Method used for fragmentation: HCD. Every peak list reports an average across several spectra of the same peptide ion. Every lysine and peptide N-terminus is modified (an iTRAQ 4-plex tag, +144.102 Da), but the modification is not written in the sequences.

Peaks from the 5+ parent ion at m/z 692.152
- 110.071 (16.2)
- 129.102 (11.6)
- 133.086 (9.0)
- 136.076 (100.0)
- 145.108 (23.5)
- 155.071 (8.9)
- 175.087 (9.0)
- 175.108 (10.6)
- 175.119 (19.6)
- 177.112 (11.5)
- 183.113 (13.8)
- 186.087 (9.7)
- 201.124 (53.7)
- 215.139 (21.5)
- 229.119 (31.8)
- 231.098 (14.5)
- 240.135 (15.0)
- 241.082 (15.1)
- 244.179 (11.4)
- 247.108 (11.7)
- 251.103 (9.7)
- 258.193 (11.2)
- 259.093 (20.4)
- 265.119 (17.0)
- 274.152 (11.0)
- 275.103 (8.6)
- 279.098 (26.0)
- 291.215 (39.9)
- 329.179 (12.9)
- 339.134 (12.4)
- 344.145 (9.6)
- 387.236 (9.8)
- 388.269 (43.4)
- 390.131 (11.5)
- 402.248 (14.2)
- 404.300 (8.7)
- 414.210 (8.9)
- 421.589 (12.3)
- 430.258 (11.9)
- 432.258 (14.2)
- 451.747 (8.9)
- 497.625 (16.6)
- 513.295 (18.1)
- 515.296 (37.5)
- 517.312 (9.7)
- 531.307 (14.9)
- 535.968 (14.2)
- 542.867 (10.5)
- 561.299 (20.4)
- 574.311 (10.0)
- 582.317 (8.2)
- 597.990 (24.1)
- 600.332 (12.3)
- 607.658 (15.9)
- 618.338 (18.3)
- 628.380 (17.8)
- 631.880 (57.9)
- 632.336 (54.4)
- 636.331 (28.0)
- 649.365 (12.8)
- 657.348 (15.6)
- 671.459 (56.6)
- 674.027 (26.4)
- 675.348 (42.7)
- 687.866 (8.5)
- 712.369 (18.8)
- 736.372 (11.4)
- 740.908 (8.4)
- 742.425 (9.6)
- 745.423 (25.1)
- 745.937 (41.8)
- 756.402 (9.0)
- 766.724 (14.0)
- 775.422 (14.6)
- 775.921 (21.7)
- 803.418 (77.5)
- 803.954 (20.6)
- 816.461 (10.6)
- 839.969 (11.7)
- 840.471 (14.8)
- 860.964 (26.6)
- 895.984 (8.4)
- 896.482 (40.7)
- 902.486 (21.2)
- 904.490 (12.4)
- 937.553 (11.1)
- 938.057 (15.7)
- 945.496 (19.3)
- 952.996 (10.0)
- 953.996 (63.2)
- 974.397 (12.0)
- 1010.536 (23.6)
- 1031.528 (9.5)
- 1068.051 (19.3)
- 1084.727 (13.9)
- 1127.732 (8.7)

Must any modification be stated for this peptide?
No.

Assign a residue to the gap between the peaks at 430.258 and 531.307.
Difference 101.049, in line with threonine (T) (residue mass 101.048).

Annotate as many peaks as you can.
- 291.215: y1
- 388.269: y2
- 631.880: y8 2+
- 421.589: y8 3+
- 895.984: y13 2+
- 244.179: b1
- 430.258: b2
- 531.307: b3
- 618.338: b4
- 803.418: b6
- 902.486: b7
- 1031.528: b8
- 513.295: b3-H2O
- 600.332: b4-H2O
- 657.348: b5-H2O
- 775.422: a6
- 344.145: int(DLD)
- 136.076: Y immonium
- 145.108: intact tag

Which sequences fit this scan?
* VWTSGQVEEYDLDADDINSRVEMKPK | 99%

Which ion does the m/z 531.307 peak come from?
The ion observed at m/z 531.307 is b3. It represents the first 3 residues (VWT), charge 1+.

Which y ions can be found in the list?
y1, y2, y8 and y13.

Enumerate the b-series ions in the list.
b1, b2, b3, b4, b6, b7 and b8.